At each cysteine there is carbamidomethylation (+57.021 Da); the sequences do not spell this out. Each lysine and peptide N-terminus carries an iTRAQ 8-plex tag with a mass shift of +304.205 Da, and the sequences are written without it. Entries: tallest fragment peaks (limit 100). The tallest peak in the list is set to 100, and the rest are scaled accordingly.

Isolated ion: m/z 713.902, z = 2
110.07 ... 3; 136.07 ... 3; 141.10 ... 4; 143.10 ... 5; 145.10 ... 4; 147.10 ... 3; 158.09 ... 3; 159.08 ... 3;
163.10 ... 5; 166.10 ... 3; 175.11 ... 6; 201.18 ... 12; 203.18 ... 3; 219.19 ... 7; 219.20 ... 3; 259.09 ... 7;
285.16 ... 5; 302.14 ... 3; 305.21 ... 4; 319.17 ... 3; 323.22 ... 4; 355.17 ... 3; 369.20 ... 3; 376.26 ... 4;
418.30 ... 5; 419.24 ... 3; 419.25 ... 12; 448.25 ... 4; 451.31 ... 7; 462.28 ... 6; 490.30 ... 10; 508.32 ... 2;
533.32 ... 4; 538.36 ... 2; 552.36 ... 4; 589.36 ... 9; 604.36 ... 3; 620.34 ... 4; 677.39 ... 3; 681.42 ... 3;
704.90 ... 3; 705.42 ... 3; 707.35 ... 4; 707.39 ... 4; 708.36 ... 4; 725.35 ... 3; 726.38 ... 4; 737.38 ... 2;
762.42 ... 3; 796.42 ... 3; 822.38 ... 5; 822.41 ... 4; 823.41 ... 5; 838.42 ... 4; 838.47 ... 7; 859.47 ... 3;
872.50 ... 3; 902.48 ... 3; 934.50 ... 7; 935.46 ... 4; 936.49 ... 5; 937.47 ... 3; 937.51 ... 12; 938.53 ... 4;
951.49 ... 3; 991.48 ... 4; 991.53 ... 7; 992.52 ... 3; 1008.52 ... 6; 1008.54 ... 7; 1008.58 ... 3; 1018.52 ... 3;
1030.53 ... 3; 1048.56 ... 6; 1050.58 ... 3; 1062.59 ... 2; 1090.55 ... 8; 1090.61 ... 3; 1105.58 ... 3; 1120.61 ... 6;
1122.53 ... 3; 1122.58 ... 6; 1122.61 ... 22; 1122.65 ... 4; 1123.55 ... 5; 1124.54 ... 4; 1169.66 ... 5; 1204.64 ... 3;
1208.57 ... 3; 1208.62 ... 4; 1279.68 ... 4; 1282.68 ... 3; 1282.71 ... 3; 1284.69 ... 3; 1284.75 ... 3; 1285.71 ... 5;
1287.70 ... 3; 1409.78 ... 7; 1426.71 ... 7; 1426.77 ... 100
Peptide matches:
#1 NAVLTSFASGR - fairly confident, 90%
Mods: only the fixed ones; Monoisotopic mass: 1425.7883 Da; Share of listed intensity explained: 15%; Backbone bonds with an ion: 5 of 10; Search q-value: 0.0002; Residues the ladder does not order: T5-A8, S9-R11
Peak labels: 937.51 = y9; 419.25 = b1; 490.30 = b2; 589.36 = b3; 1008.54 = y10; 991.53 = y10-17; 305.21 = tag ion; 707.35 = y7-18; 872.50 = b6-18; 158.09 = y1-17; 704.90 = prec-18(2+); 319.17 = y3; 1090.61 = b8-18; 725.35 = y7; 302.14 = y3-17

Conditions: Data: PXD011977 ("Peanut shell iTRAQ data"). Source species: Arachis hypogaea. The digesting enzyme was trypsin. Measurements were performed with TripleTOF 5600 as the instrument.